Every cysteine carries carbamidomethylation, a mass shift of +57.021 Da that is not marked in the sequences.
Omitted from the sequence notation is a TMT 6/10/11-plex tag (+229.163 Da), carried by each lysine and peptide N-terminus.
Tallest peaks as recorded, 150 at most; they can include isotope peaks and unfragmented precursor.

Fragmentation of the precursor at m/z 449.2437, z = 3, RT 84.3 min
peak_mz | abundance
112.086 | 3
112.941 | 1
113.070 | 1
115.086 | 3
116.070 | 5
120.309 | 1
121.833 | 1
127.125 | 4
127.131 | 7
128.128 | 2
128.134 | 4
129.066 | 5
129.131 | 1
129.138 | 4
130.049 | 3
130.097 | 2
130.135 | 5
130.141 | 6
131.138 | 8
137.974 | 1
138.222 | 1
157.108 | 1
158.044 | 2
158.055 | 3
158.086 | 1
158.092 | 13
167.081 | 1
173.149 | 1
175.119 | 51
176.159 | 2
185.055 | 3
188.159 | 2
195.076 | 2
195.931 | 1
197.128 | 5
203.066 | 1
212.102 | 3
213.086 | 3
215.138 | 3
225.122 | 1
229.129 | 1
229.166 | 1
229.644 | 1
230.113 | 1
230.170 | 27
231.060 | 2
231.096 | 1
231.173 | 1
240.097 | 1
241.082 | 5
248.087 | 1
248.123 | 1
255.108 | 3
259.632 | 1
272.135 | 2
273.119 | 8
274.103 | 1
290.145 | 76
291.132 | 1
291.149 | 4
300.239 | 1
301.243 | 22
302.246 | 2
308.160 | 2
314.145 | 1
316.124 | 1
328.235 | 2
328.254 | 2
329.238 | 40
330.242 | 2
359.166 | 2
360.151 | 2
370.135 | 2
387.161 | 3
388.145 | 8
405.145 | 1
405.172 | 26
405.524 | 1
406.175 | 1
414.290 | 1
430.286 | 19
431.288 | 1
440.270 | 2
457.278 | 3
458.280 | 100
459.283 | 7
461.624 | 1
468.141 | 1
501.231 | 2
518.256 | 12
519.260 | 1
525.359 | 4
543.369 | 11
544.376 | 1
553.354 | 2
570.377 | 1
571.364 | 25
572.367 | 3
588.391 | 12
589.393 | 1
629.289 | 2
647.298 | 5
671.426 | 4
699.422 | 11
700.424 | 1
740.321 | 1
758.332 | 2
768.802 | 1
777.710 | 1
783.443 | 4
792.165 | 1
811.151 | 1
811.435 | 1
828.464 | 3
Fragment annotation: imm R-NH3 at 112.086, reporter ion at 127.125, reporter ion at 127.131, reporter ion at 128.128, reporter ion at 128.134, reporter ion at 129.131, reporter ion at 129.138, reporter ion at 130.135, reporter ion at 130.141, reporter ion at 131.138, y1-H2O+ at 157.108, y1-NH3+ at 158.092, y1+ at 175.119, internal-N[+0.9840]D-CO at 203.066, tag ion at 230.170, internal-N[+0.9840]D at 231.060, tag ion M+1 at 231.173, y4++ at 259.632, y2-H2O+ at 272.135, y2-NH3+ at 273.119, y2+ at 290.145, y2+ M+1 at 291.149, a1+ at 301.243, a1+ M+1 at 302.246, b1+ at 329.238, b1+ M+1 at 330.242, y3-H2O+ at 387.161, y3-NH3+ at 388.145, y3+ at 405.172, y3+ M+1 at 406.175, a2+ at 430.286, a2+ M+1 at 431.288, b2-H2O+ at 440.270, b2+ at 458.280, b2+ M+1 at 459.283, y4-NH3+ at 501.231, y4+ at 518.256, y4+ M+1 at 519.260, a3+ at 543.369, a3+ M+1 at 544.376, b3-H2O+ at 553.354, b3+ at 571.364, b3+ M+1 at 572.367, y5-H2O+ at 629.289, y5+ at 647.298, a4+ at 671.426, b4+ at 699.422, b4+ M+1 at 700.424, y6-NH3+ at 758.332, b5-NH3+ at 811.435, b5+ at 828.464
Potential peptides:
1) VELQELN[+0.9840]DR, probability 99%
PTMs: deamidation on N7; Formula: C54[13C]4H97N14[15N]O21; Backbone bonds with an ion: 8 of 8; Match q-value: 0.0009

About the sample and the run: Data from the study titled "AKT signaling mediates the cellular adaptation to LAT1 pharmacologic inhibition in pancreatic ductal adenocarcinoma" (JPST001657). The biological material was derived from Homo sapiens. Sample conditions: strain: MIA PaCa-2; material: cells. Proteins were cut into peptides with trypsin. Instrument used: Q Exactive.